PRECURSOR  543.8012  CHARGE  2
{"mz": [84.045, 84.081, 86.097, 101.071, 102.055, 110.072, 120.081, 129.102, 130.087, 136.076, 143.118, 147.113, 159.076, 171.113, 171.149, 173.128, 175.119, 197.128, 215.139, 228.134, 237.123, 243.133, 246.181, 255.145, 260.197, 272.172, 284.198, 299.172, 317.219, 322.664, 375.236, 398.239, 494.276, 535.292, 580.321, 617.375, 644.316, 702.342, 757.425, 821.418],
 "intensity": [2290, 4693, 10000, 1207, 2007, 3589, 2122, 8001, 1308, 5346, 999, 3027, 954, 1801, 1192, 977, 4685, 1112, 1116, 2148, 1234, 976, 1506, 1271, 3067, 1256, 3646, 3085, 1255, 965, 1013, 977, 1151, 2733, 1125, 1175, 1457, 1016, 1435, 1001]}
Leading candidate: RTDISELPR [0.90]
Modifications: none
Intensity explained: 28%
Bond coverage: 3 of 8
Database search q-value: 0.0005
Protein's organism: Homo sapiens
Measured neutral mass: 1085.588 Da
Labelled peaks:
175.119 y1
272.172 y2
702.342 b6
255.145 y2-NH3
535.292 precursor-NH3^2+
84.045 imm E-H2O
86.097 imm L/I
102.055 imm E

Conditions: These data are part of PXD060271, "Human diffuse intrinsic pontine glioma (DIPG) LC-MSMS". Species of origin: Homo sapiens. Digestion enzyme: trypsin. MS/MS on Q Exactive HF, fragmentation by HCD.